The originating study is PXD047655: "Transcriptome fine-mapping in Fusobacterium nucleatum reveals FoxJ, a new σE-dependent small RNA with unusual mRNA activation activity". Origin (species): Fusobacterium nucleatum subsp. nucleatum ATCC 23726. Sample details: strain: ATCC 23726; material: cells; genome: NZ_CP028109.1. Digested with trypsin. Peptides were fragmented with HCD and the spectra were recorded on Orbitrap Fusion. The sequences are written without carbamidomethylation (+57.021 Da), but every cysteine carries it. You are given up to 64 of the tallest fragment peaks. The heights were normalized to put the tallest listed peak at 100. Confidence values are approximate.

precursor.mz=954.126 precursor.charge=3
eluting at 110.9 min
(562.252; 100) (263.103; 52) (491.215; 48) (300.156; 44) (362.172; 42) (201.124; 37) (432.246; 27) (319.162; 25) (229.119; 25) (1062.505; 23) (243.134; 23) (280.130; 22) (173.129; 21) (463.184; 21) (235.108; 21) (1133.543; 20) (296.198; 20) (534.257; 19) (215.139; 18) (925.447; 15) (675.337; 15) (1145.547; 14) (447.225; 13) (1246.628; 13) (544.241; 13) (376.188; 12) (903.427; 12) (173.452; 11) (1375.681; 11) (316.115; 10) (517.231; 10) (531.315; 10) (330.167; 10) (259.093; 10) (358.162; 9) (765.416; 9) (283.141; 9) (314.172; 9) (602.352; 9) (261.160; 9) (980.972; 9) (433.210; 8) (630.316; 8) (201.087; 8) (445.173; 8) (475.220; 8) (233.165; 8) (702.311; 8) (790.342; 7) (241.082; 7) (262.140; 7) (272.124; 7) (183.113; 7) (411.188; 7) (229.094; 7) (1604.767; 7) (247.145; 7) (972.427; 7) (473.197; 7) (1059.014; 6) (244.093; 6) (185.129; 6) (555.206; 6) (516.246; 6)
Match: LSLEEGDGVDLEDLELAHCYAVLGDK [0.50]; or LSLEEGDGVDLEDIELAHCYAVLGDK [0.50]
Mass alone cannot separate the I and L versions.
Precursor neutral mass: 2859.356 Da
Fragment annotation (best match): 262.140: y2; 319.162: y3; 432.246: y4; 531.315: y5; 602.352: y6; 765.416: y7; 925.447: y8; 1062.505: y9; 1133.543: y10; 1246.628: y11; 1375.681: y12; 980.972: y17(2+); 1059.014: y19(2+); 201.124: b2; 183.113: b2-18; 296.198: b3-18; 173.129: a2; 272.124: DGV internal; 314.172: ELA internal; 316.115: EEG internal; 330.167: SLE internal; 358.162: DLE internal